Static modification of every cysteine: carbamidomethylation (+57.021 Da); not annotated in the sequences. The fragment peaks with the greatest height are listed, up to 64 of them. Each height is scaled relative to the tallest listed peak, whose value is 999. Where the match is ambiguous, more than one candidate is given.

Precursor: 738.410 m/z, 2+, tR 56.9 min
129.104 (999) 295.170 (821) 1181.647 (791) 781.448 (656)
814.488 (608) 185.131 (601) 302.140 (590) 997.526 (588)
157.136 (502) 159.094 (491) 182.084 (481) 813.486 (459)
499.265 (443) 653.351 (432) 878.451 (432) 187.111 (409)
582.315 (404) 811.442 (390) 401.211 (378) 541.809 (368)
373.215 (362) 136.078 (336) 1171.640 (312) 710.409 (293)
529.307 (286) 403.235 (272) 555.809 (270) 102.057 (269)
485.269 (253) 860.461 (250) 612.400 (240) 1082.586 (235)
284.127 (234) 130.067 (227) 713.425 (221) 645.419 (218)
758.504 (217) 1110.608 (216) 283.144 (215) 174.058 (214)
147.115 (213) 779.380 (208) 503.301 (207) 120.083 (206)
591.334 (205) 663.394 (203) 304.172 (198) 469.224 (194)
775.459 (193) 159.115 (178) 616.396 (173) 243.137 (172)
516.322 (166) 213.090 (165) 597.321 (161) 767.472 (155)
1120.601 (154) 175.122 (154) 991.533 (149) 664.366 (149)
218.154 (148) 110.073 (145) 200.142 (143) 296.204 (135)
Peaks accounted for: y1 +Y at 182.08, y2 +I at 295.17, b2 +VS at 187.11, b3 +D at 302.14, b4 +V at 401.21, b5 +K at 529.31, b8 +PGQ at 811.44, b9 +W at 997.53, b9^2+ at 499.27, b10 +L at 1110.61, b10^2+ at 555.81, b11 +A at 1181.65, b11^2+ at 591.33, b3-18 at 284.13, a2 at 159.12, a4 at 373.22, int(PGQ) at 283.14, int(PGQW) at 469.22, int(PGQWL) at 582.32, int(PGQWLA) at 653.35, immonium Y at 136.08, immonium W at 159.09
Peptide: VSDVKPGQWLAIY
Assignment confidence: 0.70
Also possible: VSDVKPGQWIAIY, probability 0.30
Mass alone cannot separate the I and L versions.

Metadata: Sample details: material: bacterial cells; medium: meat simulation medium; time: exponential growth phase. Enzyme: trypsin. Fragmentation by HCD; spectra measured on Q Exactive HF-X.